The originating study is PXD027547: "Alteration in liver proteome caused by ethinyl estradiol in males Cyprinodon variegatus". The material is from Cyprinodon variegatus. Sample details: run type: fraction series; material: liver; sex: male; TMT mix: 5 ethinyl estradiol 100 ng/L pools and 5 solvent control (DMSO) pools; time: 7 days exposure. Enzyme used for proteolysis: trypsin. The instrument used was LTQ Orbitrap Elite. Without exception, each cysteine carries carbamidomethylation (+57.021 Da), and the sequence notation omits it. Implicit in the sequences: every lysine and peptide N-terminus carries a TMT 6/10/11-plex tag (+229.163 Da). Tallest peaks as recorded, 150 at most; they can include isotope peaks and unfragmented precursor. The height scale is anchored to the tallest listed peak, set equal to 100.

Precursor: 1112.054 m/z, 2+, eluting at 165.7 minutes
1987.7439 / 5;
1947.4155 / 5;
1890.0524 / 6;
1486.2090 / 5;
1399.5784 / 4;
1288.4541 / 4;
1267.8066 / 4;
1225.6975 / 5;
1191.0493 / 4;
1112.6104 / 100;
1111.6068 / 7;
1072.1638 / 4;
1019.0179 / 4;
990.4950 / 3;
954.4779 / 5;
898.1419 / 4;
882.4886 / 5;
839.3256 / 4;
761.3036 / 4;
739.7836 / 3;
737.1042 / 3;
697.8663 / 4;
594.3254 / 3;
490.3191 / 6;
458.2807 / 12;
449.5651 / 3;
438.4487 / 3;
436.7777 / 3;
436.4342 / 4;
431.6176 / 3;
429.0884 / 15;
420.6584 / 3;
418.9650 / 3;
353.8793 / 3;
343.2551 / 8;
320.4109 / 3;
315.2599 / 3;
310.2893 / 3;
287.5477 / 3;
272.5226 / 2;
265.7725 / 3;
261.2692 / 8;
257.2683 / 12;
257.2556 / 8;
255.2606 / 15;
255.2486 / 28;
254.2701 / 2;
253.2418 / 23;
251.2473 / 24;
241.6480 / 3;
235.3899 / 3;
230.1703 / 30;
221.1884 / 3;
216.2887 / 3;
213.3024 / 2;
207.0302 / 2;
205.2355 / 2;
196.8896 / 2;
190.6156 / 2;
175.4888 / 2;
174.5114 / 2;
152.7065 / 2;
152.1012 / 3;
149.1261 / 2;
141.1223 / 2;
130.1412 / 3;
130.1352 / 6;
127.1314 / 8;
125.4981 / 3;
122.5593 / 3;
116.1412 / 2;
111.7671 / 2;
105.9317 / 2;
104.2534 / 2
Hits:
  IDFSFDENPYFENK, strong
Mods: only the fixed ones; Explained intensity: 17%; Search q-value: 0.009; Protein: SET nuclear proto-oncogene b (A0A3Q2DWB8); Position in protein: 105-118; Observed mass: 2222.093 Da; Residues whose order the peaks leave open: F3-D6, E7-E12, N13-K14
Peaks accounted for:
whole tag	230.1703
b2	458.2807
b1	343.2551
tag reporter	127.1314
tag reporter	130.1352
y2	490.3191
b6	954.4779
a1	315.2599
tag reporter	130.1412